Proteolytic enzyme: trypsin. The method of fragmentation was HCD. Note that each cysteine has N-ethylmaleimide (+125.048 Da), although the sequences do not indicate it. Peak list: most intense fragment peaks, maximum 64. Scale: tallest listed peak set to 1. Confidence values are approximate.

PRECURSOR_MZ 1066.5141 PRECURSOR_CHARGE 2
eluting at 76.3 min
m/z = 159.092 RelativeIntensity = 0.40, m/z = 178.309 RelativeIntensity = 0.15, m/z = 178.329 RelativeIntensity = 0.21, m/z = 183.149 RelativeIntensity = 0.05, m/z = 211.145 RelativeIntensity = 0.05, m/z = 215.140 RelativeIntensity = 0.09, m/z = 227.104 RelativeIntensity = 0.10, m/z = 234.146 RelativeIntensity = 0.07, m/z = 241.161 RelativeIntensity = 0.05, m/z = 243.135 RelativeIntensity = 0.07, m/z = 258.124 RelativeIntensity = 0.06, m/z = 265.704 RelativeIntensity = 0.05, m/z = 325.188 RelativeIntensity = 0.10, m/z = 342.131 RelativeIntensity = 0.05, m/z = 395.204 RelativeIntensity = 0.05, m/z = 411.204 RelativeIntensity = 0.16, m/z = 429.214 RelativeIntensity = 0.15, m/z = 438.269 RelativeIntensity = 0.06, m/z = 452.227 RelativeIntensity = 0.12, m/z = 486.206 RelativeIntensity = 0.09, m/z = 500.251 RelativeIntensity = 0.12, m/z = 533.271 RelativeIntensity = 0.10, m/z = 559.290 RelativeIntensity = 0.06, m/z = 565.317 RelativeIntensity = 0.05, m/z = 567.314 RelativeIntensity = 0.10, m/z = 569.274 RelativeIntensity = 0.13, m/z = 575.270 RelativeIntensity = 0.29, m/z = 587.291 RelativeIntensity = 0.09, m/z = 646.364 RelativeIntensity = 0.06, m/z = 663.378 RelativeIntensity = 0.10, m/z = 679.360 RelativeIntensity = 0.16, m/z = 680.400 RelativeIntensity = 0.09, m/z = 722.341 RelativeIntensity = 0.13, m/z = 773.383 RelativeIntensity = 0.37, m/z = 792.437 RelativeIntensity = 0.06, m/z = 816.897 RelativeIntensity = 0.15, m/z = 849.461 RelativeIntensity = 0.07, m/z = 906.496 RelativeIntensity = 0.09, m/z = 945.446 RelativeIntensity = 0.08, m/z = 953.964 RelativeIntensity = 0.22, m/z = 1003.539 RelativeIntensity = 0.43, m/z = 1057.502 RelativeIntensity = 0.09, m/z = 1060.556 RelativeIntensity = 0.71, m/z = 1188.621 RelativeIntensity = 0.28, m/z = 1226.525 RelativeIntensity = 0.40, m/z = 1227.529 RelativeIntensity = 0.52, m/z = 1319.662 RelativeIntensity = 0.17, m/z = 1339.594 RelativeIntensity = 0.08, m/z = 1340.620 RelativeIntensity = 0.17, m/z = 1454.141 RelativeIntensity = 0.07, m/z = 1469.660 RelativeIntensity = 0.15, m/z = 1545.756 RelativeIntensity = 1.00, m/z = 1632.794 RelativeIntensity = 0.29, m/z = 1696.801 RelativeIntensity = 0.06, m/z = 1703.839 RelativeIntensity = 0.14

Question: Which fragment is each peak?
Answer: [(395.204, "y3"), (452.227, "y4"), (565.317, "y5"), (679.360, "y7"), (792.437, "y8"), (849.461, "y9"), (906.496, "y10"), (1003.539, "y11"), (1060.556, "y12"), (1188.621, "y13"), (1319.662, "y14"), (1545.756, "y16"), (773.383, "y16(2+)"), (1632.794, "y17"), (816.897, "y17(2+)"), (1703.839, "y18"), (945.446, "y19(2+)"), (243.135, "b2"), (429.214, "b3"), (500.251, "b4"), (587.291, "b5"), (1340.620, "b13"), (411.204, "b3-18"), (569.274, "b5-18"), (215.140, "a2"), (559.290, "a5"), (1057.502, "precursor-18(2+)"), (227.104, "int. PE"), (258.124, "int. WA"), (325.188, "int. PGGL"), (486.206, "int. PEMQ"), (159.092, "Imm-W")]

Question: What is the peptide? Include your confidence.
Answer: ELWASPEMQGPGGLGGIGGYR
P(correct): 99%

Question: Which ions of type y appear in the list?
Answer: y3, y4, y5, y7, y8, y9, y10, y11, y12, y13, y14, y16, y17, y18 and y19.

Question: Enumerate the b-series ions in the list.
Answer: b2, b3, b4, b5 and b13.

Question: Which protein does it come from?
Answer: BY PROTMAP: gi|342321552|gb|EGU13485.1| Autotransporter-associated beta strand repeat protein [Rhodotorula glutinis ATCC 204091] (FGENESH: predicted gene_8.252, A0A0K3CMX5, Rhodotorula toruloides), residues 177 to 197; number of other genes with the same peptide: 1.

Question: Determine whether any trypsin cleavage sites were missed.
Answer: There are none.